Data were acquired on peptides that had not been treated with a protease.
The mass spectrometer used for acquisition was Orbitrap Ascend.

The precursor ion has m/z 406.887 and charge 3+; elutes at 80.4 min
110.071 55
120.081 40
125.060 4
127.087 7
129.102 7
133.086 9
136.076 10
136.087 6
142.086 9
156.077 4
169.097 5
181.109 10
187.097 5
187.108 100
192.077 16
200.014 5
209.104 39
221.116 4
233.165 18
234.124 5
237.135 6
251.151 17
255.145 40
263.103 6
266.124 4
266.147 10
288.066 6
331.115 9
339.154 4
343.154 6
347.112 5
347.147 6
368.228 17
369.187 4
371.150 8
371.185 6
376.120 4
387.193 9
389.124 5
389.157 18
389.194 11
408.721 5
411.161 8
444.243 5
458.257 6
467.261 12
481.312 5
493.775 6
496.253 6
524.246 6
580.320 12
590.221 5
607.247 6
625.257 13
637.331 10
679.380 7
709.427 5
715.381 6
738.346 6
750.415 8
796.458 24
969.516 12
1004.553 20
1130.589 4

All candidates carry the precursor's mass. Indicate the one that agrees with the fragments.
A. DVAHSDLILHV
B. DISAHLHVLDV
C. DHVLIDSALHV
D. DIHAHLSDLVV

Answer: A (DVAHSDLILHV).

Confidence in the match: secure
Annotation:
187.108 a2+
110.071 immonium H
255.145 y2+
209.104 AH internal
796.458 y7+
1004.553 y9+
251.151 LH internal
368.228 y3+
625.257 b6+
467.261 y8++
181.109 AH-CO internal
411.161 AHSD internal
458.257 y8-H2O++
493.775 y9-H2O++
607.247 b6-H2O+
738.346 b7+
237.135 y2-H2O+
481.312 y4+
709.427 y6+